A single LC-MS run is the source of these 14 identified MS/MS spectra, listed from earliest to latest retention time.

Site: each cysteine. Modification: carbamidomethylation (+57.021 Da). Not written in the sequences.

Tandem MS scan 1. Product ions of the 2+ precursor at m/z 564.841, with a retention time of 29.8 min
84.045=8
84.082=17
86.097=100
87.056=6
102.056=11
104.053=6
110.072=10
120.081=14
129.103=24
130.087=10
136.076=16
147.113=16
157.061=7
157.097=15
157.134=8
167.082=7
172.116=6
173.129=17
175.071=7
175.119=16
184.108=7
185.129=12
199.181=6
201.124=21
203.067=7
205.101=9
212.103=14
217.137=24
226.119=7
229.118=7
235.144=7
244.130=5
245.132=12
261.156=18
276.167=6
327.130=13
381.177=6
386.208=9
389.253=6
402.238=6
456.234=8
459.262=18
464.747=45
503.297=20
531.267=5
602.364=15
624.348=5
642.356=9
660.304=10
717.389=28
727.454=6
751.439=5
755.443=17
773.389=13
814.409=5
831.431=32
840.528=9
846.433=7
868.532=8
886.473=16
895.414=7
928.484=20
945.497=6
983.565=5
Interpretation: RGDVITLINK, 90%
Formula: C49H89N15O15
Order not fixed by the main ion series: R1-T6
Assignments: y1 (147.113), y2 (261.156), b6 (642.356), b7 (755.443), b8 (868.532), y1-H2O (129.103), y1-NH3 (130.087), y2-NH3 (244.130), b6-H2O (624.348), a8 (840.528), imm(K-NH3) (84.082), imm(L/I) (86.097), imm(N) (87.056)
Likely co-fragmented peptide: LSPNDVNITR [z=2] - y1 (175.119), b2 (201.124), y2 (276.167), y3 (389.253), y4 (503.297), y5 (602.364), y6 (717.389), y7 (831.431), y8 (928.484)

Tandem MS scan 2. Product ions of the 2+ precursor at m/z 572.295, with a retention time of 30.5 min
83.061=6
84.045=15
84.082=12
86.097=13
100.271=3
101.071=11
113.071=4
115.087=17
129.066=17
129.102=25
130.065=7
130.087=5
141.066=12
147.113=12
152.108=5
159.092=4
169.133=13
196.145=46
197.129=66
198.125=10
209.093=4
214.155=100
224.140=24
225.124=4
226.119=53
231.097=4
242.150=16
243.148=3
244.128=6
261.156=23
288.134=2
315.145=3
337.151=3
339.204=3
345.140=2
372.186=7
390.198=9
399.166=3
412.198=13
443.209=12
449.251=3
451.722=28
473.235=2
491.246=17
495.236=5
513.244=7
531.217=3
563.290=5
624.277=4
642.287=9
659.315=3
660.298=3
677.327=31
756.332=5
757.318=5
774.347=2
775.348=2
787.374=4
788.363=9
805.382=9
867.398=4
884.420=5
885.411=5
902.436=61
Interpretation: QLPQWTENK, 99%
Formula: C51H78N14O16
Order not fixed by the main ion series: Q1-L2
Assignments: y1 (147.113), y2 (261.156), y3 (390.198), y4 (491.246), y5 (677.327), y6 (805.382), y7 (902.436), y7^2+ (451.722), b2 (242.150), b3 (339.204), y1-H2O (129.102), y1-NH3 (130.087), y2-NH3 (244.128), y3-H2O (372.186), y4-H2O (473.235), y5-H2O (659.315), y5-NH3 (660.298), y6-H2O (787.374), y6-NH3 (788.363), y7-H2O (884.420), y7-NH3 (885.411), y7-NH3^2+ (443.209), b2-H2O (224.140), b2-NH3 (225.124), b4-H2O (449.251), a1 (101.071), a2 (214.155), parent-H2O^2+ (563.290), int. PQ-CO (198.125), int. PQ (226.119), int. TE (231.097), int. WT (288.134), int. QW (315.145), int. TEN (345.140), int. PQW (412.198), int. PQWT (513.244), int. WTEN (531.217), int. PQWTE (642.287), int. PQWTEN (756.332), imm(E-H2O) (84.045), imm(K-NH3) (84.082), imm(L/I) (86.097), imm(W) (159.092)

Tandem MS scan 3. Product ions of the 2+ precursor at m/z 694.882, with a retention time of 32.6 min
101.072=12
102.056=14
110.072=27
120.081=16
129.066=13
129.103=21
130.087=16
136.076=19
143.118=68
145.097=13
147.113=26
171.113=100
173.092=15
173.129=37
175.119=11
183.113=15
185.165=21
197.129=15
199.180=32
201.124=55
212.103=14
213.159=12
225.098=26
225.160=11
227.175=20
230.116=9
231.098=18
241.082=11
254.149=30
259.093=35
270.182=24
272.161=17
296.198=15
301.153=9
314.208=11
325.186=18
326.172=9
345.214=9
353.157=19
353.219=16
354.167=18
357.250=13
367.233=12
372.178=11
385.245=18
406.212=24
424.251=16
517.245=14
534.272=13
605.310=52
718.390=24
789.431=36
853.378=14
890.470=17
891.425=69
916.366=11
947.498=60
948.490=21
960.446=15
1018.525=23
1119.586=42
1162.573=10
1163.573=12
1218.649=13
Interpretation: AVVTAGTAIAQCVK, 99%
Formula: C59H105N17O19S
Order not fixed by the main ion series: A1-V2, T4-A5, C12-V13
Assignments: y1 (147.113), y3 (406.212), y4 (534.272), y5 (605.310), y6 (718.390), y7 (789.431), y8 (890.470), y9 (947.498), y11 (1119.586), y12 (1218.649), b2 (171.113), b3 (270.182), y1-H2O (129.103), y1-NH3 (130.087), y4-NH3 (517.245), b4-H2O (353.219), b5-H2O (424.251), a2 (143.118), int. AG (129.066), int. TA-CO (145.097), int. TA (173.092), int. VT-CO (173.129), int. VT-H2O (183.113), int. VT (201.124), int. TAG-H2O (212.103), int. TAG (230.116), int. VTA-H2O (254.149), int. VTA (272.161), int. AGTA (301.153), imm(Q) (101.072)

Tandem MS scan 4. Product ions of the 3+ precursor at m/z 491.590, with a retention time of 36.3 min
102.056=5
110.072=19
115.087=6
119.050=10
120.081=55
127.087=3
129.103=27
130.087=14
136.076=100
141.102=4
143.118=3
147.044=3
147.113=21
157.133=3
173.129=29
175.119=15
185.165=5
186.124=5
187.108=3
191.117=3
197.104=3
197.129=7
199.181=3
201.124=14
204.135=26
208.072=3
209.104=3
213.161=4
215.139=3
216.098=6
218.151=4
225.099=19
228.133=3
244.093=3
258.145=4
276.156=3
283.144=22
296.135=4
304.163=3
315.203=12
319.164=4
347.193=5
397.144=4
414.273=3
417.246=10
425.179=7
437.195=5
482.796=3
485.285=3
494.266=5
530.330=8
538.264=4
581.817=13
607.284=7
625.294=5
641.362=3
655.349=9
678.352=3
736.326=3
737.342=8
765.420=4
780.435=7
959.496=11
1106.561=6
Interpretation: YFTNIRPVYDGK, 99%
Formula: C69H101N17O19
Order not fixed by the main ion series: T3-R6, P7-Y9
Assignments: y1 (147.113), y2 (204.135), y3 (319.164), y6 (678.352), y10^2+ (581.817), y11^2+ (655.349), y1-H2O (129.103), y1-NH3 (130.087), y2-H2O (186.124), y2-NH3 (187.108), a2 (283.144), int. PV (197.129), int. TN (216.098), int. NI (228.133), int. TNIR (485.285), imm(F) (120.081), imm(Y) (136.076)

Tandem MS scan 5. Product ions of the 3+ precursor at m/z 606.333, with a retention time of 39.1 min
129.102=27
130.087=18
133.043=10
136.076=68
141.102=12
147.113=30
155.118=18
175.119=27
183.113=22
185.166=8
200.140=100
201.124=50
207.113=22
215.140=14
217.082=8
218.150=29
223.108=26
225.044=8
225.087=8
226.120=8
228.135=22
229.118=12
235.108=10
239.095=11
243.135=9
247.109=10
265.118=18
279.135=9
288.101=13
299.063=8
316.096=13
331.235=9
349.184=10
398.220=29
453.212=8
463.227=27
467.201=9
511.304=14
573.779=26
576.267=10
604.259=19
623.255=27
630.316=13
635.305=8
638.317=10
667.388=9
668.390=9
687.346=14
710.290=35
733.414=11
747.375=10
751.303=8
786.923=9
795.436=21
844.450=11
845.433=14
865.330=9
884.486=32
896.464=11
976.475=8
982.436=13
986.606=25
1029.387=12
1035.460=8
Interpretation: NITNNHHPQFLGLIAK, 90%
Formula: C82H129N25O22
Order not fixed by the main ion series: N1-I2, T3-H7, P8-G12
Assignments: y1 (147.113), y2 (218.150), y3 (331.235), y9 (986.606), y14^2+ (795.436), b2 (228.135), b12^2+ (687.346), y1-H2O (129.102), y1-NH3 (130.087), y2-NH3 (201.124), y14-NH3^2+ (786.923), a2 (200.140), int. TNNH (467.201)

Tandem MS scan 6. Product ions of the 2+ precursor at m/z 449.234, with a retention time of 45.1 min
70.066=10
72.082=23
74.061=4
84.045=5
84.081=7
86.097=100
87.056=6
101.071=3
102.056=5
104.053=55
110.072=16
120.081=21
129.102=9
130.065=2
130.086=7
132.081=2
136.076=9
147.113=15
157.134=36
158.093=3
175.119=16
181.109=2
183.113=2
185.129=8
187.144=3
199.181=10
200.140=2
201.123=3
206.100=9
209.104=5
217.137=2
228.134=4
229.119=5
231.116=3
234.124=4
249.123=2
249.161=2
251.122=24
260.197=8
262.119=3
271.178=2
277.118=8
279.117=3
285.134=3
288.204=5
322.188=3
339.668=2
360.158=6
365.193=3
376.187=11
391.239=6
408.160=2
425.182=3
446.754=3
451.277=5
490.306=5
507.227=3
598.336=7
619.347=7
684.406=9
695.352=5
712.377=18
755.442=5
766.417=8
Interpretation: MFEVMIK, 99%
Formula: C41H68N8O10S2
Order not fixed by the main ion series: none
Assignments: y1 (147.113), y2 (260.197), y3 (391.239), y4 (490.306), y5 (619.347), y6 (766.417), b2 (279.117), b3 (408.160), b4 (507.227), y1-H2O (129.102), y1-NH3 (130.086), a2 (251.122), int. EV-CO (201.123), int. EV (229.119), int. VM (231.116), int. FE-CO (249.123), int. FE (277.118), int. EVM (360.158), int. FEV (376.187), imm(V) (72.082), imm(E-H2O) (84.045), imm(K-NH3) (84.081), imm(L/I) (86.097), imm(E) (102.056), imm(M) (104.053), imm(F) (120.081)

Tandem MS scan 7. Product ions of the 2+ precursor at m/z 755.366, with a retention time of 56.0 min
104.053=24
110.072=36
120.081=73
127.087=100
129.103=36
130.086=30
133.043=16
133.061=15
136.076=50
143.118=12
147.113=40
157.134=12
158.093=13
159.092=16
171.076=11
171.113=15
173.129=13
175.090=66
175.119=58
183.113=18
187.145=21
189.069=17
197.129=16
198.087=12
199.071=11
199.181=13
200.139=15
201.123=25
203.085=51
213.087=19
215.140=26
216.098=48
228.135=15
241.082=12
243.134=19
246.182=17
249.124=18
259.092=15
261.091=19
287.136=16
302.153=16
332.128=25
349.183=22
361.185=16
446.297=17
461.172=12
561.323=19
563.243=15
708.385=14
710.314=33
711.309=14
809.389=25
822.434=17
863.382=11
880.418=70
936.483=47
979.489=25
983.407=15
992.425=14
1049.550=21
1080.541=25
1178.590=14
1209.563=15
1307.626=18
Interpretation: AMEELNNFDSLVK, 99%
Formula: C65H104N16O23S
Order not fixed by the main ion series: A1-M2, S10-L11
Assignments: y1 (147.113), y2 (246.182), y4 (446.297), y5 (561.323), y6 (708.385), y7 (822.434), y8 (936.483), y9 (1049.550), y10 (1178.590), y11 (1307.626), b2 (203.085), b3 (332.128), b4 (461.172), y1-H2O (129.103), y1-NH3 (130.086), a2 (175.090), imm(M) (104.053), imm(F) (120.081)

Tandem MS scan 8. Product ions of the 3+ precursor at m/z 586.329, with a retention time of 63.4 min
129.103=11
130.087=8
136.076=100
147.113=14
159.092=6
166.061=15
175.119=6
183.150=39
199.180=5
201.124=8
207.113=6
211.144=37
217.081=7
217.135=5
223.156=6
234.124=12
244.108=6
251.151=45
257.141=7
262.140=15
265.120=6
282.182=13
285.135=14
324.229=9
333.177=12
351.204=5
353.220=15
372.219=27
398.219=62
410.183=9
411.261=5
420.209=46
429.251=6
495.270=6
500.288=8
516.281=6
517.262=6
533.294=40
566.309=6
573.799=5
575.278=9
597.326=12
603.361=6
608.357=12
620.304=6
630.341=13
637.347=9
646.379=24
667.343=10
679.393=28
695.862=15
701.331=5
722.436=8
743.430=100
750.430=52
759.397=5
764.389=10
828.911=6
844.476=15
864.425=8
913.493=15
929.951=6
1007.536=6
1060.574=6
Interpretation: IHFPLAAYTPLISADK, 99%
Formula: C84H129N19O22
Order not fixed by the main ion series: I1-H2
Assignments: y1 (147.113), y2 (262.140), y3 (333.177), y4 (420.209), y5 (533.294), y6 (646.379), y7 (743.430), y7^2+ (372.219), y8 (844.476), y9 (1007.536), b2 (251.151), b3 (398.219), b4 (495.270), b5 (608.357), b6 (679.393), b7 (750.430), b8 (913.493), y1-H2O (129.103), y1-NH3 (130.087), y10-H2O (1060.574), y11-H2O^2+ (566.309), a2 (223.156), a7 (722.436), int. PL-CO (183.150), int. IS (201.124), int. PL (211.144), int. HF-CO (257.141), int. YT (265.120), int. PLA (282.182), int. HF (285.135), int. PLI (324.229), int. PLAA (353.220), int. PLIS (411.261), int. FPLA (429.251), int. PLAAY (516.281), int. PLISAD (597.326), imm(Y) (136.076)

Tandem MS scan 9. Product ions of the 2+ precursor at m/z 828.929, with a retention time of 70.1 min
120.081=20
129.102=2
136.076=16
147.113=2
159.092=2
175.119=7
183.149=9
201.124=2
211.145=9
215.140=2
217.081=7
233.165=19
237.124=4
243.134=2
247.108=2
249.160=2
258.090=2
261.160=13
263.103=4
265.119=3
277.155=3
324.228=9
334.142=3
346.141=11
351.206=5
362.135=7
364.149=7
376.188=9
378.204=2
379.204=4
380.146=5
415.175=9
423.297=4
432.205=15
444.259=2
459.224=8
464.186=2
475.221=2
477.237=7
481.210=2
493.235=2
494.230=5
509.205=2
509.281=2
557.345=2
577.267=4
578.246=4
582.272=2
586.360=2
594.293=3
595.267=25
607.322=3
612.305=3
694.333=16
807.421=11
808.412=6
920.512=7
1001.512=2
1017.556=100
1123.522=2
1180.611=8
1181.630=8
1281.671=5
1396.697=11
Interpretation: LFDTYPLLVYPCR, 99%
Formula: C79H117N17O20S
Order not fixed by the main ion series: L1-F2, P11-C12
Assignments: y1 (175.119), y3 (432.205), y4 (595.267), y5 (694.333), y6 (807.421), y7 (920.512), y8 (1017.556), y8^2+ (509.281), y9 (1180.611), y10 (1281.671), y11 (1396.697), b2 (261.160), b3 (376.188), b4 (477.237), y3-NH3 (415.175), y4-NH3 (578.246), b4-H2O (459.224), a2 (233.165), int. PL-CO (183.149), int. PL (211.145), int. DT (217.081), int. TY-CO (237.124), int. TY-H2O (247.108), int. PC (258.090), int. FD (263.103), int. TY (265.119), int. PLL (324.228), int. FDT-H2O (346.141), int. DTY-H2O (362.135), int. FDT (364.149), int. DTY (380.146), int. PLLV (423.297), int. PLLVY (586.360), imm(F) (120.081), imm(Y) (136.076)

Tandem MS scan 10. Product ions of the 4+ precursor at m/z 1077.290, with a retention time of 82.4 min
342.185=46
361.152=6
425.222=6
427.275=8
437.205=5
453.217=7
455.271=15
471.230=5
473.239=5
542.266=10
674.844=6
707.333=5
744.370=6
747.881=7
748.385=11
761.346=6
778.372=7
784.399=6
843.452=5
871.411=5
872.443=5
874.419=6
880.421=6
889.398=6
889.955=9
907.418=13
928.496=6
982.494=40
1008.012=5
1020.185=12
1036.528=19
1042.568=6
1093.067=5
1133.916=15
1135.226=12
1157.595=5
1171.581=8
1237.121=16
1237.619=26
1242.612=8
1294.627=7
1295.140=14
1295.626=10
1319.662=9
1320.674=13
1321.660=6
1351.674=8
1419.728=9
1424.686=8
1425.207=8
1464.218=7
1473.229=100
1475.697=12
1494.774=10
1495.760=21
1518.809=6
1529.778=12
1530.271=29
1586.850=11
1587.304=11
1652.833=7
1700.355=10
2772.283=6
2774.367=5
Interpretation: LGYSASGAAEPMIIPFLDCQIGHVTLSEGYERPELTLDR, 90%
Formula: C190H297N49O61S2
Order not fixed by the main ion series: L1-A8, P11-I13, F16-L17, C19-Q20, H23-V24, T25-E28, G29-R32, P33-R39
Assignments: y7 (843.452), y11^2+ (674.844), y15^2+ (889.955), y17^2+ (1008.012), y18^2+ (1036.528), y19^2+ (1093.067), y21^2+ (1237.121), y22^2+ (1294.627), y24^2+ (1424.686), y25^2+ (1473.229), y25^3+ (982.494), y26^2+ (1529.778), y26^3+ (1020.185), y29^2+ (1700.355), y29^3+ (1133.916), b8 (707.333), b9 (778.372), b10 (907.418), y25-H2O^2+ (1464.218), b10-H2O (889.398), int. PMI (342.185), int. PMII (455.271), int. EPMI (471.230), int. PFLD (473.239), y21^2+ iso1 (1237.619), y22^2+ iso1 (1295.140), y26^2+ iso1 (1530.271)

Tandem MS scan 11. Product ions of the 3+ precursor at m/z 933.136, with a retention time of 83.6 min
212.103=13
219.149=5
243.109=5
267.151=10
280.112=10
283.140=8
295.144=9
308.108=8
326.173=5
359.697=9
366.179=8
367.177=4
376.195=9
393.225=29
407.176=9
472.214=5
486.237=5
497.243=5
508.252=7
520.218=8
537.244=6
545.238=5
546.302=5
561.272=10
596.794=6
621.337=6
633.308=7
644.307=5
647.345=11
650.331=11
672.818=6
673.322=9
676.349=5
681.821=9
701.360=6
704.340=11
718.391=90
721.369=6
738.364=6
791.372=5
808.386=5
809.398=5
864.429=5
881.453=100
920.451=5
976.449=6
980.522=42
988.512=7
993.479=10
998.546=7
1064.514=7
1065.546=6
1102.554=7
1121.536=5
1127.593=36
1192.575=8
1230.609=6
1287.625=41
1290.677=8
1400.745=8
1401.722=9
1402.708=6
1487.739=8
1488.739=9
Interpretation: DAPNFPGLALVWNTAQNGGNLTAVSNR, 90%
Formula: C122H189N37O39
Order not fixed by the main ion series: D1-F5, P6-N13, T14-A15, G18-L21, A23-V24, S25-R27
Assignments: y3 (376.195), y5 (546.302), y6 (647.345), y10 (988.512), y11 (1102.554), y12 (1230.609), y14 (1402.708), b5 (545.238)

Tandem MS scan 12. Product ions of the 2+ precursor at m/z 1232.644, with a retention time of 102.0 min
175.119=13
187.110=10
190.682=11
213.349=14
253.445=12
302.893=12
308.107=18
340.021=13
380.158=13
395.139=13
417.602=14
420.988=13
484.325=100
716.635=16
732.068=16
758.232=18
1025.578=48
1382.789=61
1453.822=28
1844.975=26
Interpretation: FCSILGADFAPFLPVVMDPVLR, 90%
Formula: C116H178N26O29S2
Order not fixed by the main ion series: F1-C2, I4-F9, P11-L13, P14-D18, P19-L21
Assignments: y1 (175.119), y4 (484.325), y9 (1025.578), y12 (1382.789), y13 (1453.822), b2 (308.107), b3 (395.139)

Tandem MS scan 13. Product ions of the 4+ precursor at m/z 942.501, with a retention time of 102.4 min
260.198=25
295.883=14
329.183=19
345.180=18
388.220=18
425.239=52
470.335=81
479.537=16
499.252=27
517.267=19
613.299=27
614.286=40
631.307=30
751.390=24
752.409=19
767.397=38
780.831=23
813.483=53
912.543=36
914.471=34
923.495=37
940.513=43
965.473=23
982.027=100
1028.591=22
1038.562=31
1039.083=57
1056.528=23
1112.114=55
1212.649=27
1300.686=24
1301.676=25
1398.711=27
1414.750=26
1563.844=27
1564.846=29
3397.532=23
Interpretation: SGVTATNPLVDINDFFITQVATHLNADVNQTPILK, 90%
Formula: C168H268N44O54
Order not fixed by the main ion series: S1-T4, A5-T6, P8-V10, D11-F15, T18-A21, T22-L24, N25-D27, N29-T31, P32-I33, L34-K35
Assignments: y2 (260.198), y4 (470.335), y7 (813.483), y8 (912.543), y11 (1212.649), y14 (1563.844), y18^2+ (982.027), y19^2+ (1038.562), y20^2+ (1112.114), b4 (345.180), b6 (517.267), b7 (631.307), b10 (940.513), b6-H2O (499.252), b7-H2O (613.299), b7-NH3 (614.286), b10-NH3 (923.495), int. TQV (329.183), int. PLVD (425.239), y14 iso1 (1564.846)

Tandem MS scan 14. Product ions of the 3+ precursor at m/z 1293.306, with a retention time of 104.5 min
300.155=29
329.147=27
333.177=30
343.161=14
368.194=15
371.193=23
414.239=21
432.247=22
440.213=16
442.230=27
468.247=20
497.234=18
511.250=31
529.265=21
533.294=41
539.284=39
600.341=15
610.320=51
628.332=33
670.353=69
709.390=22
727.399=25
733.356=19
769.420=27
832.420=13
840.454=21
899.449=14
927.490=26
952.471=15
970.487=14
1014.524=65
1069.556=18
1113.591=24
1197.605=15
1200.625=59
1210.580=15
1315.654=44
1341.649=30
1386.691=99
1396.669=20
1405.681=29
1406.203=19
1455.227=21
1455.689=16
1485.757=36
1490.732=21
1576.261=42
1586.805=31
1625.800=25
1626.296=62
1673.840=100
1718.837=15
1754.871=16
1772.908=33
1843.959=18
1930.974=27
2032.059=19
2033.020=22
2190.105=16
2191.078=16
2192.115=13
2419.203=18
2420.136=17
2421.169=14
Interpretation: LEGAASVVGDAVQYVNDSATSAVSTVADSVSSAVHTVGEK, 99%
Formula: C163H265N45O64
Order not fixed by the main ion series: L1-G3, G9-D10, Y14-D17, S18-T20, G38-K40
Assignments: y3 (333.177), y4 (432.247), y5 (533.294), y6 (670.353), y7 (769.420), y8 (840.454), y9 (927.490), y10 (1014.524), y11 (1113.591), y12 (1200.625), y13 (1315.654), y14 (1386.691), y15 (1485.757), y16 (1586.805), y17 (1673.840), y18 (1772.908), y19 (1843.959), y20 (1930.974), y23 (2190.105), y32^2+ (1576.261), y33^2+ (1625.800), y35^2+ (1718.837), b3 (300.155), b4 (371.193), b5 (442.230), b6 (529.265), b7 (628.332), b8 (727.399), b10 (899.449), b11 (970.487), b12 (1069.556), b13 (1197.605), y4-H2O (414.239), y28-NH3^2+ (1396.669), b6-H2O (511.250), b7-H2O (610.320), b8-H2O (709.390), b11-H2O (952.471), a7 (600.341), int. VND (329.147), int. VGDA (343.161), y33^2+ iso1 (1626.296)

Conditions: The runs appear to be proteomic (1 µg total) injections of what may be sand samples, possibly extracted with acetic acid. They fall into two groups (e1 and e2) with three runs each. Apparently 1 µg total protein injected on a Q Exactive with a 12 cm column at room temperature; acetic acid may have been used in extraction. Cleavage enzyme: trypsin. Frag. method: HCD.